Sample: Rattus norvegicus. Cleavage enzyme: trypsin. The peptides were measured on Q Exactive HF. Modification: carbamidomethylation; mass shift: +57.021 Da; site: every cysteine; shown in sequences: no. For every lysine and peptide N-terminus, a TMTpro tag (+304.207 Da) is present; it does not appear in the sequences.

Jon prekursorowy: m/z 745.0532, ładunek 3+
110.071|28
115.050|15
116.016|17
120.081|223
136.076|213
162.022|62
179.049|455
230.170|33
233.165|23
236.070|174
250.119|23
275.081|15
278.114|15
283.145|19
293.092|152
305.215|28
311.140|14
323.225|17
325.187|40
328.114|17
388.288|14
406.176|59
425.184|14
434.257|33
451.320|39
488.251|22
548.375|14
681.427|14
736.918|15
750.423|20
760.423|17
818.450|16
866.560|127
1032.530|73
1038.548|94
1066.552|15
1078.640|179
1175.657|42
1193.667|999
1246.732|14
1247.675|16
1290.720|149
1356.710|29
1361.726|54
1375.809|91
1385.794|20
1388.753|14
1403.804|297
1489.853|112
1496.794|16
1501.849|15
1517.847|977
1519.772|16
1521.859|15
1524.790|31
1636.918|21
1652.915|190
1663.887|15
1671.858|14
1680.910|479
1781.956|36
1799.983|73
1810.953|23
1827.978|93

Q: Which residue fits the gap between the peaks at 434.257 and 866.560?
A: Delta = 432.303; match: lysine (K) with a TMTpro tag (residue mass 432.302).

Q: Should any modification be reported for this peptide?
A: None to report.

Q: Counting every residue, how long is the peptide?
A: 14 amino acid residues.

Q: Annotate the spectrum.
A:
179.05 y1 +C
236.07 y2 +G
293.09 y3 +G
406.18 y4 +I
434.26 b1 +E
866.56 b2 +K
1078.64 b4 +PD
1193.67 b5 +D
1290.72 b6 +P
1403.80 b7 +L
1517.85 b8 +N
1680.91 b9 +Y
1827.98 b10 +F
275.08 y3-H2O
1175.66 b5-H2O
1385.79 b7-H2O
750.42 b8-H2O²⁺
1663.89 b9-NH3
1810.95 b10-NH3
1375.81 a7
1489.85 a8
1652.92 a9
1799.98 a10
115.05 internal GG
250.12 internal NY-CO
278.11 internal NY
283.15 internal YF-CO
311.14 internal YF
325.19 internal PLN
328.11 internal PDD
425.18 internal NYF
488.25 internal PLNY
120.08 imm F
136.08 imm Y
305.22 whole tag

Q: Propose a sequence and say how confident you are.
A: EKPDDPLNYFIGGC (prob. 0.99)